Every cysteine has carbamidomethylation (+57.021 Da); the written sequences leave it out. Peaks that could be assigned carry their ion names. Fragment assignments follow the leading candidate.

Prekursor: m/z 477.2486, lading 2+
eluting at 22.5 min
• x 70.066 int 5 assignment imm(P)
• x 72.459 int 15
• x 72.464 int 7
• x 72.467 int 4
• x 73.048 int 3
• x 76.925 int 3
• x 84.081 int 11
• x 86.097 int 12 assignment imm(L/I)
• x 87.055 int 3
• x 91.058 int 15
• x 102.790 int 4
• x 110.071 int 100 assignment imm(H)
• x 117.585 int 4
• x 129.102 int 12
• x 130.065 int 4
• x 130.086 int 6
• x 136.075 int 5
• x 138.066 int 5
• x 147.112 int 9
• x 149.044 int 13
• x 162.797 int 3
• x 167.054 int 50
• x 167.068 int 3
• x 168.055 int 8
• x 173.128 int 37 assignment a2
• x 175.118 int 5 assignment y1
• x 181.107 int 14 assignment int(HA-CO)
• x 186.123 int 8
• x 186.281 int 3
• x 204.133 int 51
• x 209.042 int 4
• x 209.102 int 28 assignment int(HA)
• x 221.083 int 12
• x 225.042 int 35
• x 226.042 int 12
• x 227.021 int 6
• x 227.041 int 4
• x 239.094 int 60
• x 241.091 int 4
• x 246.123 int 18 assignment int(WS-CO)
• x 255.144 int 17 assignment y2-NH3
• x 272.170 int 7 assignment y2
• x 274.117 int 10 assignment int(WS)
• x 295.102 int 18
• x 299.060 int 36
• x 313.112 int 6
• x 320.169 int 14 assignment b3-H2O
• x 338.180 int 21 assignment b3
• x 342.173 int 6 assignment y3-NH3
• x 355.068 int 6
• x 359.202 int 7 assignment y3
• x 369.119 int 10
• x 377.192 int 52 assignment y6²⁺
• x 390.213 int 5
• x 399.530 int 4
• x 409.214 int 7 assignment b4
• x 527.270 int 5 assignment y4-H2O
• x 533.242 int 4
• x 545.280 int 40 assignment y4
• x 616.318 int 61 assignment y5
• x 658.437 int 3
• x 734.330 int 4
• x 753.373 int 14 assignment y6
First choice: SLHAWSPR
How sure: 99%
Mods: none
Formula: C43H64N14O11
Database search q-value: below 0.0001
Protein: Acetoacetate metabolism regulatory protein AtoC (atoC, A0A0K2GID8)
Residues: 181-188
Taxon: Nitrospira moscoviensis
Observed mass: 952.483 Da

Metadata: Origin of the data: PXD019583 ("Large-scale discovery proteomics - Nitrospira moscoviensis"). Derived from Nitrospira moscoviensis. Experimental condition: run type: fraction series; strain: M-1; genome: NZ_CP011801.1; material: cells; medium: NOB mineral salts medium with nitrite; setting: membrane bioreactor, steady state; extract: soluble protein fraction, high pH reversed-phase fractionated; fraction: high pH fraction 6. Digestion was done with trypsin. The data come from Q Exactive.